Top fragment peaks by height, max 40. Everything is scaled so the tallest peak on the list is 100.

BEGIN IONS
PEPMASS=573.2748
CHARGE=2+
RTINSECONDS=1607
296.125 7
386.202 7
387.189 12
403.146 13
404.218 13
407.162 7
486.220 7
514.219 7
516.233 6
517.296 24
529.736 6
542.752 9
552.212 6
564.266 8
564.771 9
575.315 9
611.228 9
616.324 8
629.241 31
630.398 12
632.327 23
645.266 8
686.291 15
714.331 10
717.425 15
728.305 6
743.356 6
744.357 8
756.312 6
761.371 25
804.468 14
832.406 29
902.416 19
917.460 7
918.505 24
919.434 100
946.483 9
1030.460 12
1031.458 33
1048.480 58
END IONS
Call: PESAEDLQEK 0.99
Chemical formula: C47H76N12O21
Explained intensity: 72%
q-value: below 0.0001
Protein match: Spectrin alpha chain, non-erythrocytic 1 (SPTAN1, Q13813)
Precursor neutral mass: 1144.535 Da
Peptide ends: one end was not made by the enzyme
Matched peaks:
y8	919.434
y9	1048.480
y9-NH3	1031.458
b6	629.241
y7	832.406
y6	761.371
y4	517.296
y5	632.327
y8-NH3	902.416
y3	404.218
internal-SAED	403.146
y3-NH3	387.189
y9-H2O	1030.460
precursor-H2O 2+ M+1	564.771
b6-H2O	611.228
precursor-H2O 2+	564.266
b5	514.219
a5	486.220
y3-H2O	386.202
b3-H2O	296.125
y6-H2O	743.356
y9-NH3 2+	516.233

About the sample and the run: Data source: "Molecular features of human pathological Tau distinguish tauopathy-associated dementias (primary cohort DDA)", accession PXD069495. Source organism: Homo sapiens. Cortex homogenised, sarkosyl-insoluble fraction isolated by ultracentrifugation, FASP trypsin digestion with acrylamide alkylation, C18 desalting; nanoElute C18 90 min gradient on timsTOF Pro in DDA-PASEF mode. Recorded for this sample: material: cerebral cortex; clinical group: chronic traumatic encephalopathy; extract: sarkosyl-insoluble fraction. Digestion: trypsin. The instrument used was timsTOF Pro.